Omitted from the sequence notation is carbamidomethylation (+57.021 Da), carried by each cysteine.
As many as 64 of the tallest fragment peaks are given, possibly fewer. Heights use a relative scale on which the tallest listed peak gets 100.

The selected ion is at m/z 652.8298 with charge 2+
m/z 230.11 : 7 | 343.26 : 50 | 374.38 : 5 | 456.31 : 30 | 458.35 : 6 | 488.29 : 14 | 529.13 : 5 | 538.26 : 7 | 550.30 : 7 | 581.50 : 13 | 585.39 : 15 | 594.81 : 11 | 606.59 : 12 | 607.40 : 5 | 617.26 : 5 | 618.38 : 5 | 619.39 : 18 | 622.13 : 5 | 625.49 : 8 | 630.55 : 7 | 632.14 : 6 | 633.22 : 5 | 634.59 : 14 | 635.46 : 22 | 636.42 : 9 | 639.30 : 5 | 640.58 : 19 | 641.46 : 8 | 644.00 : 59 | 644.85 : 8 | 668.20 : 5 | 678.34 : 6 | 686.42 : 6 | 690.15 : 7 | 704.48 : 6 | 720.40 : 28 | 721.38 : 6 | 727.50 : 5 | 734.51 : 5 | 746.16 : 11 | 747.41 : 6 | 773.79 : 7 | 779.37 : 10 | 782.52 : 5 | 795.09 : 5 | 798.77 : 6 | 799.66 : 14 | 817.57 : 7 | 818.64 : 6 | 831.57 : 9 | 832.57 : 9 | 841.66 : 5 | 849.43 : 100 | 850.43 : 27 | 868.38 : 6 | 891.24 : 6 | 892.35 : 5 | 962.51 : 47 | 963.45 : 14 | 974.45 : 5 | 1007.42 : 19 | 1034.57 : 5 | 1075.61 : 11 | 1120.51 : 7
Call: NDLIETMNNLK, high
Monoisotopic mass: 1303.6442 Da
Error: +0.6 ppm
Intensity explained: 53%
Bonds covered: 7 of 10
Stretches of unproven order: N1-D2, N9-K11
Peak assignments: y3 = 374.38, y4 = 488.29, y5 = 619.39, y6 = 720.40, y7 = 849.43, y8 = 962.51, y9 = 1075.61, b2 = 230.11, b3 = 343.26, b4 = 456.31, b5 = 585.39, b6 = 686.42, prec-H2O++ = 644.00, y6 M+1 = 721.38, y7 M+1 = 850.43, y8 M+1 = 963.45

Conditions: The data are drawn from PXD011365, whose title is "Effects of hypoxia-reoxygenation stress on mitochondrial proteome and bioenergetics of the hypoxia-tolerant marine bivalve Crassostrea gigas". The sample material stems from Magallana gigas. Sample conditions: material: gill mitochondria; extract: phosphoprotein-enriched mitochondrial proteins. Proteins were digested with trypsin. The fragment scans are low resolution (about ±0.5 m/z).